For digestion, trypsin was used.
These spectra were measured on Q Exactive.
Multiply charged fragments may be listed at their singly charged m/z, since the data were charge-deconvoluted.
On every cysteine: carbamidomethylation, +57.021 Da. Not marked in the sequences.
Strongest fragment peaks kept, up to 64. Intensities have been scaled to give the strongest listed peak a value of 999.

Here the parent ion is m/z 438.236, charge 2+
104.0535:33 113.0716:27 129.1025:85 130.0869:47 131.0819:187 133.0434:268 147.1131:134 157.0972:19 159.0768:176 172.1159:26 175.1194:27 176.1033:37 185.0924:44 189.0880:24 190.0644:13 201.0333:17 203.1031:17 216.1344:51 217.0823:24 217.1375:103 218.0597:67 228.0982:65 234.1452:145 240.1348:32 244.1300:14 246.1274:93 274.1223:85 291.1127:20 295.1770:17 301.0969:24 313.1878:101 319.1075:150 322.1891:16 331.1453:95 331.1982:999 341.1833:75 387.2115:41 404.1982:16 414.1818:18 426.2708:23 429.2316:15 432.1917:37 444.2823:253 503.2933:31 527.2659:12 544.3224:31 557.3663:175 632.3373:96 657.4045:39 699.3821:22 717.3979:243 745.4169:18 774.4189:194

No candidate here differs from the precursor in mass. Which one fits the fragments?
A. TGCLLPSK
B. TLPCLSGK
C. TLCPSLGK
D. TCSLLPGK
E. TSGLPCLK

The answer is A. The matched b and y ions number 10 for A, 2 for B, 2 for C, 2 for D and 3 for E.

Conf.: 0.99
Fragment ions:
ion	m/z
y1	147.1131
y2	234.1452
y3	331.1982
y4	444.2823
y5	557.3663
y6	717.3979
y7	774.4189
b2	159.0768
b3	319.1075
b4	432.1917
y1-H2O	129.1025
y1-NH3	130.0869
y2-H2O	216.1344
y3-H2O	313.1878
y4-H2O	426.2708
y6-H2O	699.3821
b3-H2O	301.0969
b4-H2O	414.1818
b5-H2O	527.2659
a2	131.0819
a3	291.1127
a4	404.1982
parent-H2O++	429.2316
PS-CO internal	157.0972
PS internal	185.0924
GC-CO internal	190.0644
GC internal	218.0597
CL-CO internal	246.1274
CL internal	274.1223
GCL internal	331.1453
imm. C(cam)	133.0434